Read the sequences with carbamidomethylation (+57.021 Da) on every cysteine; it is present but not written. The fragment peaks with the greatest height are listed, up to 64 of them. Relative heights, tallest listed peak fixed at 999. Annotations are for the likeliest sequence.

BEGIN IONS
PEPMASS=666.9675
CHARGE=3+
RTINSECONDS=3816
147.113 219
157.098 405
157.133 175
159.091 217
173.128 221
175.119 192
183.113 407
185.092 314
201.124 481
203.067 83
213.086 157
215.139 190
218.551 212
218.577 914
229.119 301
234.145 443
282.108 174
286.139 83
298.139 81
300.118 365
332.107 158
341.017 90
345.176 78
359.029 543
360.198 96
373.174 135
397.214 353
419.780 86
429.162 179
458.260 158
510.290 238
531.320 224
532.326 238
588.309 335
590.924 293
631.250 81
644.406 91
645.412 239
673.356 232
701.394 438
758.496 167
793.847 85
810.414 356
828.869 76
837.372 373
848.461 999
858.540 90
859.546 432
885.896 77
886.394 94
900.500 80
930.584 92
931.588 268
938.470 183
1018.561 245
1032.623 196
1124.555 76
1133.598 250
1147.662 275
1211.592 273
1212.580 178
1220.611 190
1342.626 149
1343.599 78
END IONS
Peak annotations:
  147.113 y1
  234.145 y2
  397.214 y3
  510.290 y4
  673.356 y5
  810.414 y6
  938.470 y7
  1124.555 y8
  1211.592 y9
  1342.626 y10
  793.847 y12 2+
  837.372 y13 2+
  885.896 y14 2+
  229.119 b2
  828.869 y13-NH3 2+
  201.124 a2
  282.108 DPS-H2O internal
  300.118 DPS internal
  332.107 SDE internal
  429.162 PSDE internal
  159.091 Imm-W
  886.394 y14 2+ isotope
Call: LDPSDEMSWQHYLYSK [firm]
Error: -1.1 ppm
Cleavages seen: 13 of 15
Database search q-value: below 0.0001
Source protein: Ryanodine receptor (RyR, Q24498)
Location: 3675-3690
Taxon: Drosophila melanogaster
Observed mass: 1997.881 Da
Probably mixed in: LSDGLFLEVANR/2 at m/z 667.36, with y1 175.119, y3 360.198, b4 373.174, y5 588.309, y6 701.394, y7 848.461, y10 1133.598

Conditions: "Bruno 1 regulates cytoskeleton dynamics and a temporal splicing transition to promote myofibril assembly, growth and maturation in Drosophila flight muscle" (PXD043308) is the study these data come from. The biological source of the sample is Drosophila melanogaster. The study examines how the CELF family RNA-binding protein Bruno 1 (Bru1) controls myofibril assembly, growth and maturation and a developmental splicing transition in Drosophila indirect flight muscle. Whole-proteome label-free mass spectrometry compared control (w1118) and bru1 mutant (bru1M2) flight muscle at 72 h after puparium formation and in 1-day adults, with 4 biological replicates per genotype, alongside mRNA-Seq. Conditions of this sample: material: flight muscle. Protease used: trypsin. Which instrument and fragmentation? Q Exactive HF and HCD.